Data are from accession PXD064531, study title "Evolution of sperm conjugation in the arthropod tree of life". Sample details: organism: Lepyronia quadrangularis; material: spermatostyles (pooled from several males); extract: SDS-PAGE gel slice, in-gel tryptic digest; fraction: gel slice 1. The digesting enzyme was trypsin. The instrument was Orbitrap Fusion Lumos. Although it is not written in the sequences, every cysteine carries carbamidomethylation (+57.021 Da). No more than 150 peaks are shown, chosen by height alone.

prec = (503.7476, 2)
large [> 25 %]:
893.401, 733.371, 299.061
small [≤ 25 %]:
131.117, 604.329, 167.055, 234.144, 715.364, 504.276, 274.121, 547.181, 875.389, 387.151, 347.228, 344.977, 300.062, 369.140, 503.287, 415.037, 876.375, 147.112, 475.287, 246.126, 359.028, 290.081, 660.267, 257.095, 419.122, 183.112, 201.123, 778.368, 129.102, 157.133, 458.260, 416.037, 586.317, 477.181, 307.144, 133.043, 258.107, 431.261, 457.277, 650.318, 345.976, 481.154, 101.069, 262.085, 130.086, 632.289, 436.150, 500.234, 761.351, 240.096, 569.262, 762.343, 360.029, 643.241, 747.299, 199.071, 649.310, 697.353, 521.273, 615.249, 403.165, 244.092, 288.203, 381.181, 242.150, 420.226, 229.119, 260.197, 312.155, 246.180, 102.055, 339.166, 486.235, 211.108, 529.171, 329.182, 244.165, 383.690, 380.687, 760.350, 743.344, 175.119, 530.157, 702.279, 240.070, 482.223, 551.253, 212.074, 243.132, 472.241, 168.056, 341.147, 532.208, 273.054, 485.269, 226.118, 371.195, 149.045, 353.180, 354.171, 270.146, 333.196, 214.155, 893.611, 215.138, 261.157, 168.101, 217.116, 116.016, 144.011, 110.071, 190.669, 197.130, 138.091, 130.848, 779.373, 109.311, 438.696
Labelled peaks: 147.112 (y1), 234.144 (y2), 347.228 (y3), 475.287 (y4), 604.329 (y5), 733.371 (y6), 893.401 (y7), 274.121 (b2), 403.165 (b3), 532.208 (b4), 660.267 (b5), 129.102 (y1-18), 130.086 (y1-17), 217.116 (y2-17), 457.277 (y4-18), 458.260 (y4-17), 586.317 (y5-18), 715.364 (y6-18), 875.389 (y7-18), 876.375 (y7-17), 438.696 (y7-17^2+), 643.241 (b5-17), 246.126 (a2), 183.112 (internal LS-18), 201.123 (internal LS), 214.155 (internal QL-28), 240.096 (internal EQ-18), 242.150 (internal QL), 258.107 (internal EQ), 262.085 (internal CE-28), 290.081 (internal CE), 329.182 (internal QLS), 369.140 (internal EEQ-18), 387.151 (internal EEQ), 419.122 (internal CEE), 500.234 (internal EEQL), 547.181 (internal CEEQ), 102.055 (immonium E), 133.043 (immonium C(cam))
Proposed sequence: LCEEQLSK [0.99]
Modified residues: only the fixed ones
Formula: C41H71N11O16S
Monoisotopic mass: 1005.4801 Da
Precursor error: +0.5 ppm
Explained intensity: 60%
Bond coverage: 7 of 7
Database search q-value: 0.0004
Observed mass: 1005.481 Da
Order not fixed by the main ion series: none